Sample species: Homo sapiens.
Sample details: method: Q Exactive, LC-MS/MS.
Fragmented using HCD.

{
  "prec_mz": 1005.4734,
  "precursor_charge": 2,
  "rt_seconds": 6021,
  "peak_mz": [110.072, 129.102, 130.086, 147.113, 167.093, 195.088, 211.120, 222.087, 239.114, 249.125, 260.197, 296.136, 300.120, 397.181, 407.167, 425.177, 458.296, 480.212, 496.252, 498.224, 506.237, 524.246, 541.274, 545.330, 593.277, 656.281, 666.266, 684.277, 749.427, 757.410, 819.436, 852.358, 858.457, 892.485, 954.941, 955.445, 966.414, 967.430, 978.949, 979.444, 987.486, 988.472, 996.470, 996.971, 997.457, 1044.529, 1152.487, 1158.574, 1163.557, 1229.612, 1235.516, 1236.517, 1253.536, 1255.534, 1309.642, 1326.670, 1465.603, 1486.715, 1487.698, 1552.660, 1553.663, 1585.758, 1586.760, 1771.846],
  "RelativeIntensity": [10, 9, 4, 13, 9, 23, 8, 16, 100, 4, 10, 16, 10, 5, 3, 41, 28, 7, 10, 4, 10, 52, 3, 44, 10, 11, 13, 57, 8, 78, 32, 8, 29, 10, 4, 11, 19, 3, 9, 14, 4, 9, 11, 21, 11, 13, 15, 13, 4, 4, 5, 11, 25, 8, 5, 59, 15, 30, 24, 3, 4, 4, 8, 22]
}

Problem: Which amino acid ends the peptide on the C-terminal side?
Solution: Lysine (K).

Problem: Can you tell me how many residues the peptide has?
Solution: 18 residues.

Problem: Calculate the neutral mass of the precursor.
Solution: Applying (m/z − 1.00728) × 2 yields 2008.932 Da.

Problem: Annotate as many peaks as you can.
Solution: y1 +K 147.113 | y2 +I 260.197 | y4 +PT 458.296 | y5 +S 545.330 | y7 +PD 757.410 | y8 +T 858.457 | y9 +W 1044.529 | y10 +N 1158.574 | y11 +A 1229.612 | y12 +P 1326.670 | y13 +C(cam) 1486.715 | y14 +V 1585.758 | y16 +GE 1771.846 | y17++ +H 954.941 | b2 +TH 239.114 | b3 +G 296.136 | b4 +E 425.177 | b5 +V 524.246 | b6 +C(cam) 684.277 | b8 +PA 852.358 | b9 +N 966.414 | b10 +W 1152.487 | b11 +T 1253.536 | b13 +PD 1465.603 | b14 +S 1552.660 | y1-H2O 129.102 | y1-NH3 130.086 | y12-NH3 1309.642 | b4-H2O 407.167 | b5-H2O 506.237 | b6-H2O 666.266 | b11-H2O 1235.516 | b11-NH3 1236.517 | a2 211.120 | a4 397.181 | a5 496.252 | a6 656.281 | precursor-H2O++ 996.470 | precursor-NH3++ 996.971 | internal HG-CO 167.093 | internal HG 195.088 | internal PDS 300.120 | H immonium 110.072 | b14 13C 1553.663

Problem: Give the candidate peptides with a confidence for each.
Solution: THGEVC(cam)PANWTPDSPTIK
Assignment confidence: 0.99
Lower-ranked matches: none in contention

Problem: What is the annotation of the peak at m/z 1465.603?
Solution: m/z 1465.603 represents b13, namely the first 13 residues (THGEVCPANWTPD), charge 1+.